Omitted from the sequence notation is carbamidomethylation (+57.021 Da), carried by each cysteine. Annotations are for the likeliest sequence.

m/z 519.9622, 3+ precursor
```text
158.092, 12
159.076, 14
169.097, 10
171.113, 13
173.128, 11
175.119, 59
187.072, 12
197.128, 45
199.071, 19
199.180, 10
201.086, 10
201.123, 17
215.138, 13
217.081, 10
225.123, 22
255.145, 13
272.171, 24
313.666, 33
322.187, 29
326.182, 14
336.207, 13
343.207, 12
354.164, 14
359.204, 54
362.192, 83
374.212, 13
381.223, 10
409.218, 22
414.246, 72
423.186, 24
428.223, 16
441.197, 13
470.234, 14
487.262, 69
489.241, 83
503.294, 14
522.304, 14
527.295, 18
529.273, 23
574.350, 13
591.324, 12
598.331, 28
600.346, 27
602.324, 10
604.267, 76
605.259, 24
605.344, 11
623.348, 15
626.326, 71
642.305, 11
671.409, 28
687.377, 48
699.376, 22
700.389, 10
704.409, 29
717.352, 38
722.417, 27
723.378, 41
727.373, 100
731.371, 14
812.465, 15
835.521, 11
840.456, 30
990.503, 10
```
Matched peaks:
y1 175.119
y3 343.207
y4 414.246
y5 529.273
y6 626.326
y6^2 313.666
y7 723.378
y7^2 362.192
b2 201.123
b4 409.218
b5 522.304
b6 623.348
b7 722.417
y1-NH3 158.092
y3-NH3 326.182
b6-H2O 605.344
b7-H2O 704.409
a2 173.128
a4 381.223
int AHL 322.187
Putative peptide: LSAHLTVIPPDAPAR (prob. 98%)
Error: -1.7 ppm | Bond coverage: 11 of 14 | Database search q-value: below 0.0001 | Protein: DNA ligase (ligA, Q5LST6) | Taxon: Ruegeria pomeroyi | Residues whose order the peaks leave open: L1-S2, A3-H4, P13-A14
Looks chimeric with: ARAEVAELLDGQER, charge 3, m/z 519.60; its peaks: b4 428.223, y4 489.241, b5 527.295, b6 598.331, y5 604.267, y6 717.352, b7 727.373, b8 840.456

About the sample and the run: Organisms in this study: Alteromonas macleodii and Ruegeria pomeroyi DSS-3. Conditions of this sample: strain: DSS-3; material: cells; medium: acetate. The proteins were cleaved with trypsin. Measurements were performed with Orbitrap Fusion as the instrument.